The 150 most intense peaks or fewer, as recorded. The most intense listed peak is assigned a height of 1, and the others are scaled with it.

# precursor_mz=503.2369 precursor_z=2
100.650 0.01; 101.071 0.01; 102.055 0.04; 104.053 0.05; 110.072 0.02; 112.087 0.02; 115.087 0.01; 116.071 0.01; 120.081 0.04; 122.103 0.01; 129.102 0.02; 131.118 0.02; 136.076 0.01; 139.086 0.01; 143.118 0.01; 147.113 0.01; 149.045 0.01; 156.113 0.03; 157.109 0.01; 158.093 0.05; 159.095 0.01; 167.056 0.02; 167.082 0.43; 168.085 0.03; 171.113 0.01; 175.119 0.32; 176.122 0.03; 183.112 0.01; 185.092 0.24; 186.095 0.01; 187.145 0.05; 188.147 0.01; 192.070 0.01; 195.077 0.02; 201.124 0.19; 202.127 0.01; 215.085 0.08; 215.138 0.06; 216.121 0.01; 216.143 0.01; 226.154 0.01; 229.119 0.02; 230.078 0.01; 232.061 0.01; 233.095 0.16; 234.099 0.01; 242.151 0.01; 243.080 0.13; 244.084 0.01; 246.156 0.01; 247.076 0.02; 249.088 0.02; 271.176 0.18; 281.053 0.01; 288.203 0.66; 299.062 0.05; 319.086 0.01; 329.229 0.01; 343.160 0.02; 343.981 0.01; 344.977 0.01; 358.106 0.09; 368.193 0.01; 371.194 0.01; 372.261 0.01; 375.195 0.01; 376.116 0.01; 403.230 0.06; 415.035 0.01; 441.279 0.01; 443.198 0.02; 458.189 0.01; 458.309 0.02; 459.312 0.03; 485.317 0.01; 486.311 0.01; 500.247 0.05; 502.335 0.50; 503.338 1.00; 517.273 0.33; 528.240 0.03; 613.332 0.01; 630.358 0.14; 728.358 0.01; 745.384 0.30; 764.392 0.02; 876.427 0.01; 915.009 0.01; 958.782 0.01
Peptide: EMDINDLR
Probability correct: 99%
Next best: none in contention
Chemical formula: C40H68N12O16S; Monoisotopic mass: 1004.4597 Da; Precursor mass error: -0.4 ppm; Explained intensity: 49%; Cleavages seen: 7 of 7; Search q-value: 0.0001; Protein: Probable N-acetyl-alpha-D-glucosaminyl L-malate deacetylase 2 (bshB2, O31857); Residues: 72-79
Matched peaks:
m/z 102.055: a1
m/z 104.053: imm M
m/z 112.087: imm R-NH3
m/z 157.109: y1-H2O
m/z 158.093: y1-NH3
m/z 159.095: y1-NH3 isotope
m/z 175.119: y1
m/z 176.122: y1 isotope
m/z 201.124: int DI-CO
m/z 202.127: int DI-CO isotope
m/z 229.119: int DI
m/z 230.078: int ND
m/z 233.095: a2
m/z 234.099: a2 isotope
m/z 243.080: b2-H2O
m/z 244.084: b2-H2O isotope
m/z 247.076: int MD
m/z 271.176: y2-NH3
m/z 288.203: y2
m/z 343.160: int DIN
m/z 358.106: b3-H2O
m/z 376.116: b3
m/z 403.230: y3
m/z 458.189: int DIND
m/z 500.247: y4-NH3
m/z 517.273: y4
m/z 613.332: y5-NH3
m/z 630.358: y5
m/z 728.358: y6-NH3
m/z 745.384: y6
m/z 876.427: y7

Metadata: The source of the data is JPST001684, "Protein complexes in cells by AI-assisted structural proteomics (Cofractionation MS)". The sample material stems from Bacillus subtilis subsp. subtilis str. 168. The sample: strain: 168. The peptides result from digestion with trypsin. Data were collected on Q Exactive.